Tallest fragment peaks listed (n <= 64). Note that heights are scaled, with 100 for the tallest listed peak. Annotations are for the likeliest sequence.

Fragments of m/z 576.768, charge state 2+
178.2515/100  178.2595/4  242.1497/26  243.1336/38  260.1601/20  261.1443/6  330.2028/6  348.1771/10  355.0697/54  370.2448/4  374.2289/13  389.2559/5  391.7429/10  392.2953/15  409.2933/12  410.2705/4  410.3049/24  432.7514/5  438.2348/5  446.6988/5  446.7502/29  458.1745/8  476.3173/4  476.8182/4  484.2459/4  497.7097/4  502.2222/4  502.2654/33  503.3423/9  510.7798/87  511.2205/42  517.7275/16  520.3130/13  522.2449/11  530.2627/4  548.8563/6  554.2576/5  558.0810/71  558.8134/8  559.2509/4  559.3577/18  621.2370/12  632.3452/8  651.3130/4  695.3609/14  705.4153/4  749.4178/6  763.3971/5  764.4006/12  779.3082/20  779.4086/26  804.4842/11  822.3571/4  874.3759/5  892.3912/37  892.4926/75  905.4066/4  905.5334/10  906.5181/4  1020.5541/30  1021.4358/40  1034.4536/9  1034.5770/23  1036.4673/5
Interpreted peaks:
b8 1021.44
y2-18 243.13
b7 892.39
b6 779.31
y6 695.36
y3 374.23
b4 621.24
b3 458.17
y2 261.14
b7-18 874.38
ID: FM(ox)YYGTIEL
Match confidence: 0.99
Not ruled out: -
Modifications: oxidation on M2 | Elemental formula: C55H77N9O16S | Calculated mass: 1151.5209 Da | Explained intensity: 17%

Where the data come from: Taxonomy: Homo sapiens. Experimental condition: strain: JY cell line. Enzyme field: none; sample not digested. Fragmentation by CID.